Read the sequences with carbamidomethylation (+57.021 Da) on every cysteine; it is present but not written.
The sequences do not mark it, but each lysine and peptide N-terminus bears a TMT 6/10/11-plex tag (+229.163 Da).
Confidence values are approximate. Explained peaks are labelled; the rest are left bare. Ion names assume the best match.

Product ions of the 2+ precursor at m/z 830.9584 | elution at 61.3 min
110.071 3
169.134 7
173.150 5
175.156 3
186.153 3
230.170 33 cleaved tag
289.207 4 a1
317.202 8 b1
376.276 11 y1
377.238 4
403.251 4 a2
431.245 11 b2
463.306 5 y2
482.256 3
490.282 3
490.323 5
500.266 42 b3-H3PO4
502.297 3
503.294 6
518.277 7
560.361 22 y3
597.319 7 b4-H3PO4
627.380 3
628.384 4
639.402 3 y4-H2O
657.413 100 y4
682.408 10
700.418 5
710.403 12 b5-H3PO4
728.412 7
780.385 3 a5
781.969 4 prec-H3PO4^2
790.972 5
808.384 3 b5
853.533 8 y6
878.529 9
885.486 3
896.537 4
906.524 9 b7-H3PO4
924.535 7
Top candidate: SNS(+79.97)PLPVPPSK (confidence 0.99)
Modifications: phosphorylation on S3 | Molecular formula: C66[13C]8H124N15[15N]2O23P | Monoisotopic mass: 1659.9003 Da | Share of listed intensity explained: 73% | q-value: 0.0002 | Protein: Serine/arginine-rich splicing factor 6 (SRSF6, Q13247) | Organism: Homo sapiens | Neutral mass: 1659.902 Da

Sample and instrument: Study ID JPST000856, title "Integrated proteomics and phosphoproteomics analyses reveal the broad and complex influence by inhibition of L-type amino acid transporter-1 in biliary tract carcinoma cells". Taxon: Homo sapiens. The sample: strain: HuCCT1; material: biliary tract cancer cells; extract: IMAC phosphopeptide enrichment. Cleaved with trypsin. Mass spectrometer: Q Exactive.